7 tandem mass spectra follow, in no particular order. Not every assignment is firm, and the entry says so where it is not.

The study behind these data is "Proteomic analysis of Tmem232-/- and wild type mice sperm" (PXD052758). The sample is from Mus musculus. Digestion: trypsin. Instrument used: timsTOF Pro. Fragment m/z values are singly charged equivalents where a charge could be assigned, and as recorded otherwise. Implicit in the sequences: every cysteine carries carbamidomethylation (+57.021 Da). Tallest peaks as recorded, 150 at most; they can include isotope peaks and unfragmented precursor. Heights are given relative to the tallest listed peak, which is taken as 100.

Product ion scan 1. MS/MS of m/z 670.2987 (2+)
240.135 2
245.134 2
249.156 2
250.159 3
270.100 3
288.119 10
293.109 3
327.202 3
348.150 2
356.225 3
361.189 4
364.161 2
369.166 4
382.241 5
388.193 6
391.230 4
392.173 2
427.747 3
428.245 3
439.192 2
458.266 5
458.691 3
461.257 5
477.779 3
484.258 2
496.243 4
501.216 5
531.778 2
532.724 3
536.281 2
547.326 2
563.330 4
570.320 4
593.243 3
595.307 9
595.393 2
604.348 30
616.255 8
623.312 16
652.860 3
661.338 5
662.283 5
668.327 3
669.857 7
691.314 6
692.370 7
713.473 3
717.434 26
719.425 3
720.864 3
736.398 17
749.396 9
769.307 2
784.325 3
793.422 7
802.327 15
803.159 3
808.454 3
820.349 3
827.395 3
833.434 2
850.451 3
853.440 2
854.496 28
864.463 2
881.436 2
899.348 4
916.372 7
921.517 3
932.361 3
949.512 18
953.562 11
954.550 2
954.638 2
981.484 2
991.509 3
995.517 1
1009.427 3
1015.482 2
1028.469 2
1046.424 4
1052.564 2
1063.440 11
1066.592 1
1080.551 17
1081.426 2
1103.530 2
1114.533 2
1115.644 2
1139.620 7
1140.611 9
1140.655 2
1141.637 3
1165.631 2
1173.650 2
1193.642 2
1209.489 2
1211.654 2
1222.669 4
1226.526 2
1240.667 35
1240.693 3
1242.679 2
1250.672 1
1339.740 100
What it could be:
1) LYFNWDHCGK [90%]
Protein match: Folate receptor beta (Folr2, Q05685)
What each peak is: 249.156 a(2); 364.161 y(3); 458.691 y(7)^2+; 501.216 y(4); 616.255 y(5); 784.325 y(6)-18; 802.327 y(6); 899.348 y(7)-17; 916.372 y(7); 1046.424 y(8)-17; 1063.440 y(8); 1209.489 y(9)-17; 1226.526 y(9)

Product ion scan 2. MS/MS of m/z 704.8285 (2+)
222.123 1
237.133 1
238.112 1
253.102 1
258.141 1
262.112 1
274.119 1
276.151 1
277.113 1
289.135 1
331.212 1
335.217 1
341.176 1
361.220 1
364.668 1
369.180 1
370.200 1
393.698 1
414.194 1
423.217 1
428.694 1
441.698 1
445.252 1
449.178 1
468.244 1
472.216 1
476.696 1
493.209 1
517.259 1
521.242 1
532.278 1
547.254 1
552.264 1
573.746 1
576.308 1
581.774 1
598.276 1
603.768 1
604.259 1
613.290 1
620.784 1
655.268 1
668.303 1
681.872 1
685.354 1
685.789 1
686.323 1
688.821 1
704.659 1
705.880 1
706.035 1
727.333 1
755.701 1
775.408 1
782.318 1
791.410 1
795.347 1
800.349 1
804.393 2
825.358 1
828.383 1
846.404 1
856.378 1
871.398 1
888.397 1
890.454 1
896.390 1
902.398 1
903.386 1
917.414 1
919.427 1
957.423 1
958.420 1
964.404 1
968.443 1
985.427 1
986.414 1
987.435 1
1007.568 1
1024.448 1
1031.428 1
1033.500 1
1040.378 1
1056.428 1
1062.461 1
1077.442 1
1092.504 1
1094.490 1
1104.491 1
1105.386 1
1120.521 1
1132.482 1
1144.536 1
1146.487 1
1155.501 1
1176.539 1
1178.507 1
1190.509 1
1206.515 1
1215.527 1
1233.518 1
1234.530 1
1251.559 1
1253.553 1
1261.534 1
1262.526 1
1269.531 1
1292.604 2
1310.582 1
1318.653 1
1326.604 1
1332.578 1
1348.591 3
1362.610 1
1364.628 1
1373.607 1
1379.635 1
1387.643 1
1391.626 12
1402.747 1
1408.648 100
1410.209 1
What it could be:
1) RPVCATCAGFGGR [60%]
2) something else [40%]
What each peak is: 237.133 b(2)-17; 335.217 b(3)-18; 414.194 b(7)-18^2+; 547.254 y(6)-17; 685.354 b(6); 825.358 y(8); 896.390 y(9); 1056.428 y(10); 1092.504 a(10); 1120.521 b(10); 1155.501 y(11)

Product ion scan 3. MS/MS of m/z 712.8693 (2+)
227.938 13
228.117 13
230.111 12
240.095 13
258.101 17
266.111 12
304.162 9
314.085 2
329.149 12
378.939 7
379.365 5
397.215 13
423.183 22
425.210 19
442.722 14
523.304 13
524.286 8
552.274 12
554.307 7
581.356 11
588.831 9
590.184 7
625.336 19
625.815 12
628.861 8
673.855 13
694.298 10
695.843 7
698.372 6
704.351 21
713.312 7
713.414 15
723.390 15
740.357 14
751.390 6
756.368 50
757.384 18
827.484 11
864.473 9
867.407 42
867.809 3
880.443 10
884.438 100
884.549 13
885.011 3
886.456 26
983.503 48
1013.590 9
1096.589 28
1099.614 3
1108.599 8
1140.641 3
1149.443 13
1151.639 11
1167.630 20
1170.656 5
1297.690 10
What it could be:
1) QEALVQMAHLER [99%]
Protein match: Leucine-rich repeat-containing protein 23 (Lrrc23, O35125)
What each peak is: 230.111 a(2); 240.095 b(2)-18; 304.162 y(2); 329.149 b(3); 425.210 b(4)-17; 442.722 y(7)^2+; 552.274 b(10)-18^2+; 554.307 y(4); 625.336 y(5); 625.815 b(11)^2+; 704.351 p-17^2+; 756.368 y(6); 867.407 y(7)-17; 884.438 y(7); 983.503 y(8); 1096.589 y(9); 1167.630 y(10)

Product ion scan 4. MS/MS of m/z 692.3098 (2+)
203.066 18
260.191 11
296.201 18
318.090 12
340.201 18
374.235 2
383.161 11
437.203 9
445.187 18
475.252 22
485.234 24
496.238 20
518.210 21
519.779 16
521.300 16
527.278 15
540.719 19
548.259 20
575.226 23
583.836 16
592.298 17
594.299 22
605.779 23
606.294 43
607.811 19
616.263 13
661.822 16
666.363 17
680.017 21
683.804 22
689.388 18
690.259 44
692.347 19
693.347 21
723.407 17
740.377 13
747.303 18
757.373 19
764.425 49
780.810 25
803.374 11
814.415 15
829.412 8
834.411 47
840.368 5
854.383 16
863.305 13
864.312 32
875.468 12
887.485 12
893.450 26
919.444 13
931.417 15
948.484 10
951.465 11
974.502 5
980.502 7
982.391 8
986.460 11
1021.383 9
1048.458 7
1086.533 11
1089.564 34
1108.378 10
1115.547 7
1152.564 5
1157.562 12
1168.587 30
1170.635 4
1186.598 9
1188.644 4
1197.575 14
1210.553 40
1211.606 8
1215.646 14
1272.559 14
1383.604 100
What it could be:
1) [Acetyl]-MDDSEKDFNLK [99%]
Protein match: Ceramide-1-phosphate transfer protein (Cptp, Q8BS40)
What each peak is: 260.191 y(2); 374.235 y(3); 521.300 y(4); 548.259 y(9)^2+; 605.779 y(10)^2+; 683.804 p-17^2+; 764.425 y(6); 863.305 b(7); 875.468 y(7)-18; 893.450 y(7); 980.502 y(8); 1210.553 y(10); 1383.604 p

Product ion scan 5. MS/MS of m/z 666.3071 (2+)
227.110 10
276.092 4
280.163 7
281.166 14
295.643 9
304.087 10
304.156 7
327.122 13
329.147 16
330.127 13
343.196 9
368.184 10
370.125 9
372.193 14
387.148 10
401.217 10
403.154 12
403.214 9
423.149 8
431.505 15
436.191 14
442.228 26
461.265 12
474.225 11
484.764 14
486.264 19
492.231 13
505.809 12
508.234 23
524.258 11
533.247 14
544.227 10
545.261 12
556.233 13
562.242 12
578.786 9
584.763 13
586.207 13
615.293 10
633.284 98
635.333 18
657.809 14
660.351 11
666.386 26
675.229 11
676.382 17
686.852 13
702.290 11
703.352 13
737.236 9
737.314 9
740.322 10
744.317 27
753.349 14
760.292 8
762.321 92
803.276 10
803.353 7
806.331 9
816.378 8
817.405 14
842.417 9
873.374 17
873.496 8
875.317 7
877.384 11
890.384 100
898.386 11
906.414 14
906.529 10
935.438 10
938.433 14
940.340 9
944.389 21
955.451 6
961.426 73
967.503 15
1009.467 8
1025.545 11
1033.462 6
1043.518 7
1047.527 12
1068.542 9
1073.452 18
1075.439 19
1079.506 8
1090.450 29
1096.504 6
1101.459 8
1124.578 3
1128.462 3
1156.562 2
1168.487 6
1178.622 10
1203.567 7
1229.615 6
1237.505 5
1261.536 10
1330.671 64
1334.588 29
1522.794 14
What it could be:
1) AGLEAQEAEEER [99%]
Protein match: Nesprin-2 (Syne2, Q6ZWQ0)
What each peak is: 304.156 y(2); 329.147 EAQ internal; 330.127 EAE internal; 442.228 b(5); 544.227 y(4)-18; 562.242 y(4); 633.284 y(5); 744.317 y(6)-18; 753.349 b(8)-17; 762.321 y(6); 873.374 y(7)-17; 890.384 y(7); 944.389 y(8)-17; 961.426 y(8); 1073.452 y(9)-17; 1090.450 y(9); 1203.567 y(10)

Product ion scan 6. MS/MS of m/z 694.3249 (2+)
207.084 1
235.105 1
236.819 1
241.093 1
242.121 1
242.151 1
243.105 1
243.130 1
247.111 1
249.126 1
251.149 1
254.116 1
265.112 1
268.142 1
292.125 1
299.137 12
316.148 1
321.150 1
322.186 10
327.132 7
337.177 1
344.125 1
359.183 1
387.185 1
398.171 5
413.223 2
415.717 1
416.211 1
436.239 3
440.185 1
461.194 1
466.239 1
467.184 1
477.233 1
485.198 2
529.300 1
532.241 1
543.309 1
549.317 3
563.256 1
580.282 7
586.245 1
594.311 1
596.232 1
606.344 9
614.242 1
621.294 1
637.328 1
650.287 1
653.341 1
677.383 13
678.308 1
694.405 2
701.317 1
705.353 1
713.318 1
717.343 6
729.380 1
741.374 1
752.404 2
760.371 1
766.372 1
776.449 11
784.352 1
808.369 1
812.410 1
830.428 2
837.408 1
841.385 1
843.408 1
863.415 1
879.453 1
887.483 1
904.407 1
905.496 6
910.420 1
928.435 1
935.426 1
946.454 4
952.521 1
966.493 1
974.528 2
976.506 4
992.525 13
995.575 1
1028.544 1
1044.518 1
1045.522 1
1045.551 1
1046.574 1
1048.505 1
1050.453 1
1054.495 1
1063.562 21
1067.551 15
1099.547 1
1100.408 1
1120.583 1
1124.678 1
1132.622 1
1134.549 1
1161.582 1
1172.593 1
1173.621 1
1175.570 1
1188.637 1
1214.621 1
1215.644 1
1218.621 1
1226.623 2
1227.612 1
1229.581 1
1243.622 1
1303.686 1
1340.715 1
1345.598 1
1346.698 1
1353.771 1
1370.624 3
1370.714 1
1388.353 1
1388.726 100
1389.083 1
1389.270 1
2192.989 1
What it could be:
1) [Gln->pyro-Glu]-QTMVDLHNQYR [90%]
Protein match: Peptidase inhibitor 16 (Pi16, Q9ET66)
What each peak is: 321.150 y(2)-17; 344.125 b(3); 415.717 y(6)^2+; 466.239 y(3); 563.256 y(4)-17; 580.282 y(4); 717.343 y(5); 808.369 b(7); 830.428 y(6); 904.407 b(8)-18; 928.435 y(7)-17; 1044.518 y(8); 1050.453 b(9); 1175.570 y(9)

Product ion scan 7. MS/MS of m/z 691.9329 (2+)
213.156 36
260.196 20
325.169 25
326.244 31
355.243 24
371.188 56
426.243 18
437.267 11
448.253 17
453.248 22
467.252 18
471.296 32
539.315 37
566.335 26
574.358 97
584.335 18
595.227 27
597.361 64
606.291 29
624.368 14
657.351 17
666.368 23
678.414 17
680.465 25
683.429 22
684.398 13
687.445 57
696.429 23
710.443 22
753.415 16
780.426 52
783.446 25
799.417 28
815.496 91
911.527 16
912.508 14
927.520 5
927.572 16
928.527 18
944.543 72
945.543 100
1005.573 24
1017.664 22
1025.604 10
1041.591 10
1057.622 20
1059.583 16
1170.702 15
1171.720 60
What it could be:
1) VLILEQLLNSIK [99%]
Protein match: HEAT repeat-containing protein 5A (Heatr5a, Q5PRF0)
What each peak is: 213.156 b(2); 260.196 y(2); 326.244 b(3); 574.358 y(5); 678.414 b(6)-18; 683.429 p-17^2+; 687.445 y(6); 696.429 b(6); 815.496 y(7); 927.520 y(8)-17; 944.543 y(8); 1057.622 y(9); 1170.702 y(10)